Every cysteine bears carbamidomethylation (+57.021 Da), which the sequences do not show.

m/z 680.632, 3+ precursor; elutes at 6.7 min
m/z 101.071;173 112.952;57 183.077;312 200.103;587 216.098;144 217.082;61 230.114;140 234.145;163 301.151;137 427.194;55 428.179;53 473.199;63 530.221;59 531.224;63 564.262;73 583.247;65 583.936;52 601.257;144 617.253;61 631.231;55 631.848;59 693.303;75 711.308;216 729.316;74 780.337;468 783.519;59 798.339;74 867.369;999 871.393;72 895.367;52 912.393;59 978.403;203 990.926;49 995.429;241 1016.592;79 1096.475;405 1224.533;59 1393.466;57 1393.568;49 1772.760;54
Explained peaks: 101.071 [immonium Q] | 183.077 [b2-NH3] | 200.103 [b2] | 216.098 [internal-QS] | 217.082 [internal-TD] | 230.114 [internal-QT] | 234.145 [y2] | 301.151 [b3] | 473.199 [b5] | 564.262 [y5] | 583.247 [b6-H2O] | 601.257 [b6] | 693.303 [y6] | 711.308 [b7-H2O] | 729.316 [b7] | 780.337 [y7] | 798.339 [b8-H2O] | 867.369 [y8] | 978.403 [y9-NH3] | 995.429 [y9] | 1096.475 [y10] | 1224.533 [y11]
Rank 1: AQTDGQQSQTQSSENSESK
Confidence: confident
Alternative assignments: none found
Calculated monoisotopic mass: 2038.8675 Da; Bond coverage: 13 of 18; Taxon: Homo sapiens

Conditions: Organism(s): Homo sapiens. The sample: strain: SH-SY5Y; material: cells; genotype: tetracycline-inducible TrkA expression, induced; treatment: NGF with and without cycloheximide, unstimulated control (SILAC mix); method: Q Exactive, triple SILAC labelling; extract: phosphopeptides, SCX fractionation and TiO2 enrichment; silac time points: 0 min, 120 min, 120 min with cycloheximide; fraction: SCX S13_S14. Frag. method: HCD.